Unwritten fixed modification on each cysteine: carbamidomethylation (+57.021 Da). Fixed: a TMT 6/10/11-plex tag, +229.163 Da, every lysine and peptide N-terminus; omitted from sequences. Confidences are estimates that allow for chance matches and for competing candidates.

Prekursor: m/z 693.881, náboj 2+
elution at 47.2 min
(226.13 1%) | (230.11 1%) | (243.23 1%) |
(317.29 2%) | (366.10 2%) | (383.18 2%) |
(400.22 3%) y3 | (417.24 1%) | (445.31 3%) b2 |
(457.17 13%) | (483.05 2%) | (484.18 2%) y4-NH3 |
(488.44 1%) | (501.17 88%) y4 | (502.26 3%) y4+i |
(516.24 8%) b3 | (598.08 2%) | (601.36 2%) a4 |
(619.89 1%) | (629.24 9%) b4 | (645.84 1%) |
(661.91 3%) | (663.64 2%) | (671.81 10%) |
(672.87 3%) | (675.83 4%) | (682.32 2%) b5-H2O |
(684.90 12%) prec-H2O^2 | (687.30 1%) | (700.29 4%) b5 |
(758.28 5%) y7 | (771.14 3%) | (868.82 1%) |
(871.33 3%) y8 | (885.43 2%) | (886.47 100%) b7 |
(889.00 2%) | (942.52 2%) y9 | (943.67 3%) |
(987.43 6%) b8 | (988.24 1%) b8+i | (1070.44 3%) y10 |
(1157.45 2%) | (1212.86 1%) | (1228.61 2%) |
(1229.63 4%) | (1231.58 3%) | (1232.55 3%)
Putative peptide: SQAIAADTPQR (firm, 99%)
Mods: only the fixed ones
Formula: C55[13C]4H100N17[15N]O20
Monoisotopic mass: 1385.7466 Da
Organism: Paratrimastix pyriformis
Observed mass: 1385.747 Da
Cleavage: one end was not made by the enzyme
Stretches of unproven order: A6-D7, P9-R11

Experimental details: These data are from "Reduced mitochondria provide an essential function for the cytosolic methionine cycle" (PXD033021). The biological source of the sample is Paratrimastix pyriformis. The sample: material: cells; tmt channels: differential centrifugation subcellular fractions (LOPIT). Peptides were generated by digestion with trypsin. Which instrument and fragmentation? Orbitrap Fusion and CID. Fragments were measured at unit resolution, so match them within 0.5 m/z.